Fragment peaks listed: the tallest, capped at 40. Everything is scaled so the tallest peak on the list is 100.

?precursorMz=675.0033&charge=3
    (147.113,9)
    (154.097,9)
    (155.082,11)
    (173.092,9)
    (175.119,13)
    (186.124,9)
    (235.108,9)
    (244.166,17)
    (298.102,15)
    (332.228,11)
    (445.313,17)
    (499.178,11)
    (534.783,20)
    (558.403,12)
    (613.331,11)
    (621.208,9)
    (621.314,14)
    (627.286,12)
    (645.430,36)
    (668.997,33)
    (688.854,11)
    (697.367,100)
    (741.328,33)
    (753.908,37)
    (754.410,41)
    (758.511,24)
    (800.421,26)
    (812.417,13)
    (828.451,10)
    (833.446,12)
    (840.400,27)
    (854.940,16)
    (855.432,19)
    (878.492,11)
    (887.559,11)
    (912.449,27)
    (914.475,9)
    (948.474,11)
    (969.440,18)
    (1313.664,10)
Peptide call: QADSDIPLDRLTISYC[Carbamidomethyl]R [90%]
Matched intensity: 48%
Cleavages seen: 7 of 16
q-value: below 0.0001
From protein: Large ribosomal subunit protein mL62 (MRPL58, Q14197)
Protein positions: 67-83
Neutral mass: 2021.988 Da
Identified fragments:
    (147.113,9) (?)
    (154.097,9) (?)
    (155.082,11) (?)
    (173.092,9) (?)
    (175.119,13) (y1)
    (186.124,9) (?)
    (235.108,9) (?)
    (244.166,17) (?)
    (298.102,15) (b3-NH3)
    (332.228,11) (?)
    (445.313,17) (?)
    (499.178,11) (b5-H2O)
    (534.783,20) (y8 2+)
    (558.403,12) (?)
    (613.331,11) (?)
    (621.208,9) (?)
    (621.314,14) (?)
    (627.286,12) (?)
    (645.430,36) (?)
    (668.997,33) (parent-H2O 3+)
    (688.854,11) (y11-NH3 2+)
    (697.367,100) (y11 2+)
    (741.328,33) (?)
    (753.908,37) (y12 2+)
    (754.410,41) (y12 2+ isotope)
    (758.511,24) (?)
    (800.421,26) (?)
    (812.417,13) (a8)
    (828.451,10) (?)
    (833.446,12) (?)
    (840.400,27) (b8)
    (854.940,16) (y14 2+)
    (855.432,19) (?)
    (878.492,11) (?)
    (887.559,11) (?)
    (912.449,27) (y7)
    (914.475,9) (?)
    (948.474,11) (?)
    (969.440,18) (?)
    (1313.664,10) (?)

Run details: In terms of species, the sample is from Homo sapiens. Conditions of this sample: strain: HEK293T; material: cells; treatment: paclitaxel (mitotic arrest); time: mitosis; medium: DMEM with 10% fetal bovine serum; extract: anti-FLAG immunoprecipitation, in-gel digest. The peptides come from proteins digested with trypsin. Fragmentation: HCD; instrument: Q Exactive HF.